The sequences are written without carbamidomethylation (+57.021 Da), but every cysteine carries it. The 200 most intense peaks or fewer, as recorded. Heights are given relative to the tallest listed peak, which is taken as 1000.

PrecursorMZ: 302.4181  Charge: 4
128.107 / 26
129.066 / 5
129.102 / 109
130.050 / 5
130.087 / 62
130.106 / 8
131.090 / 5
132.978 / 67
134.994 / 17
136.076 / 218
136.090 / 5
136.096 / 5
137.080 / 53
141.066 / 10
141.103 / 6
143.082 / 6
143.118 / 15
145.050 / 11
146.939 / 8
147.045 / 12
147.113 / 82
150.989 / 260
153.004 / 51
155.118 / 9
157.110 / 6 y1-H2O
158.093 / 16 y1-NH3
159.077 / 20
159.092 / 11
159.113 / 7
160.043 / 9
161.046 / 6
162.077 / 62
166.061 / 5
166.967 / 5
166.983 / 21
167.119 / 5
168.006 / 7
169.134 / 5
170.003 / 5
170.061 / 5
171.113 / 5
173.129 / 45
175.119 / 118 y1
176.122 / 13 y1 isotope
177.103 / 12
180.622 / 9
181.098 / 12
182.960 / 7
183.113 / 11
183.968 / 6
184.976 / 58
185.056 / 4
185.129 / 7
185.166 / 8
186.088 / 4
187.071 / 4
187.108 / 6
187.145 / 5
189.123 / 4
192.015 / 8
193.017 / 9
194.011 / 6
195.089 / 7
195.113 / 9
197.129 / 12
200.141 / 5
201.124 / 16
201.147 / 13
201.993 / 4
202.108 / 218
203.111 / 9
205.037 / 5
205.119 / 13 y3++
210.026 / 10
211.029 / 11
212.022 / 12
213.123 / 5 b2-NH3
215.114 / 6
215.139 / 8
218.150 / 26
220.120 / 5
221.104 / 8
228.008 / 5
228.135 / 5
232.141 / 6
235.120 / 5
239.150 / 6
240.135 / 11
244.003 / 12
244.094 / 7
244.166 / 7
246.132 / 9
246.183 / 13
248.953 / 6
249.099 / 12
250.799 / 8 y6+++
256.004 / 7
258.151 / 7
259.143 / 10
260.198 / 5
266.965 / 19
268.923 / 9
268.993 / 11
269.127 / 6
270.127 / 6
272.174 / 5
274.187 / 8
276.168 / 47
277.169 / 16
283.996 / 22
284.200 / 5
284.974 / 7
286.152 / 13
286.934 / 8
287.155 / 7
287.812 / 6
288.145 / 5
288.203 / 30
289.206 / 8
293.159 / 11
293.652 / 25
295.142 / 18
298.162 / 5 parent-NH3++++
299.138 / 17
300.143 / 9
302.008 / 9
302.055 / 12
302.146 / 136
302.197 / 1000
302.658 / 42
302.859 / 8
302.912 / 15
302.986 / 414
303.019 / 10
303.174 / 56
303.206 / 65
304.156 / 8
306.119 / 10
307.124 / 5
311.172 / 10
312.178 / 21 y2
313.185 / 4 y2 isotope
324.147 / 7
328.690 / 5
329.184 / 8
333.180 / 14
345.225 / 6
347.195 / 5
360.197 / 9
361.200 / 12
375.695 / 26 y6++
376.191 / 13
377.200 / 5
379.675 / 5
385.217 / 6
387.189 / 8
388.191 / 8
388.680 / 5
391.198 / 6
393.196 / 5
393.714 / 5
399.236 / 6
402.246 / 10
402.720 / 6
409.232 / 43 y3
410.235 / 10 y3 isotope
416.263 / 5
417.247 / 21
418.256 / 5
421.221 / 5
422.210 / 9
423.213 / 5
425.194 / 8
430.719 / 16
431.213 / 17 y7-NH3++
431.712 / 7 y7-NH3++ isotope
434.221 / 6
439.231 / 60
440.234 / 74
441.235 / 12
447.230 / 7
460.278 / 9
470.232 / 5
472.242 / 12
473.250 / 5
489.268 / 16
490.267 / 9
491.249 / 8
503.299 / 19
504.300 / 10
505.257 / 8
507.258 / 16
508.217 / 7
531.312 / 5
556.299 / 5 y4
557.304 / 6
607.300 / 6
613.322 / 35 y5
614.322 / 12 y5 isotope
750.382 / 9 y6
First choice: KTVQHGFPHR
Estimated probability: 0.90
Modifications: none
Calculated mass: 1205.6418 Da
Matched intensity: 7%
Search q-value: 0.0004
Measured neutral mass: 1205.643 Da
Residues the ladder does not order: K1-Q4

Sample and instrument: Sample: Bombyx mori. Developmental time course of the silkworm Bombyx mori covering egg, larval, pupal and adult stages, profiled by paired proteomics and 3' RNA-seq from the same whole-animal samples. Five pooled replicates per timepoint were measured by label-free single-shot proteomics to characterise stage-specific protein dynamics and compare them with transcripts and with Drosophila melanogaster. Digestion enzyme: trypsin. Instrument: Orbitrap Exploris 480 (fragmentation by HCD).